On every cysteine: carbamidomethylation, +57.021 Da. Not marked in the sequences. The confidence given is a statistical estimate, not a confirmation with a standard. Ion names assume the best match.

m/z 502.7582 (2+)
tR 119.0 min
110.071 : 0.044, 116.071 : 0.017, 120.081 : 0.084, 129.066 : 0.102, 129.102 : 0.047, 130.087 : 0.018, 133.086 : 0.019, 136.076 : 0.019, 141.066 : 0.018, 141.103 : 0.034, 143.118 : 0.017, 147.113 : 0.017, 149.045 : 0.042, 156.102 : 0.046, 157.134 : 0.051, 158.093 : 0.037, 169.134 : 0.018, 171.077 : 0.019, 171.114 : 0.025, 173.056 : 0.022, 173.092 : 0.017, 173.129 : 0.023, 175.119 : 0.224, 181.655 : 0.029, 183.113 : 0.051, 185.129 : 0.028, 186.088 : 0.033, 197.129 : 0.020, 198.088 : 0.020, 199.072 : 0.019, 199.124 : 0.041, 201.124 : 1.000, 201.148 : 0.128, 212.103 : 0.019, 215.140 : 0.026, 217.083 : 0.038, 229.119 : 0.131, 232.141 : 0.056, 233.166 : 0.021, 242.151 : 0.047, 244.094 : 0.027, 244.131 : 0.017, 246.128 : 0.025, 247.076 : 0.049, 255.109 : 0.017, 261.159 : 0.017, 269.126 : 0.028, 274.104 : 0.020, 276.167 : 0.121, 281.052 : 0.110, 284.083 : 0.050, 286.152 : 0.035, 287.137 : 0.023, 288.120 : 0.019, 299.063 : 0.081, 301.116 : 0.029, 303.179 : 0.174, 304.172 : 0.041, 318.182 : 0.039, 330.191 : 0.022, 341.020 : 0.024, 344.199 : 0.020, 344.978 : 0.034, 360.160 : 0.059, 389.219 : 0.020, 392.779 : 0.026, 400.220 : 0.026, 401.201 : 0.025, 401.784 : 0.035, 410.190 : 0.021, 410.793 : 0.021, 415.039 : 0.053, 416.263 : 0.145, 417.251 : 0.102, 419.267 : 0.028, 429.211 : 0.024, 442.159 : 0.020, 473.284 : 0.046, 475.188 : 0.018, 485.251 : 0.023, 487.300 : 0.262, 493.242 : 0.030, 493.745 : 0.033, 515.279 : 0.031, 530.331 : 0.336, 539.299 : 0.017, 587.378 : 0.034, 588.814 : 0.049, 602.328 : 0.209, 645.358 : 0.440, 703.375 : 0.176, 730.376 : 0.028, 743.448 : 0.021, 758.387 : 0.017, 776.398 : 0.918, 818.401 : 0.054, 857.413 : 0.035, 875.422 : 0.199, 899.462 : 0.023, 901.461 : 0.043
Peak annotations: y1 = 175.119, y3 = 417.251, y4 = 530.331, y5 = 645.358, y6 = 776.398, b2 = 229.119, b3 = 360.160, b4 = 475.188, y1-NH3 = 158.093, y2-H2O = 286.152, y2-NH3 = 287.137, y3-NH3 = 400.220, y6-H2O = 758.387, a2 = 201.124, MD internal = 247.076
Possible identities:
- DIMDLLER - 0.99
Molecular formula: C42H73N11O15S | Monoisotopic mass: 1003.5008 Da | Precursor error: +1.0 ppm | Matched intensity: 47% | Cleavages seen: 5 of 7 | From protein: Cell division ATP-binding protein FtsE (ftsE, O05779) | Residues: 177-184

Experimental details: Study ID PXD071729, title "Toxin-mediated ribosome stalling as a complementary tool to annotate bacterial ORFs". Sampled organism(s): Mycobacterium tuberculosis H37Rv. Digestion of the proteins employed trypsin. MS instrument: Orbitrap Eclipse.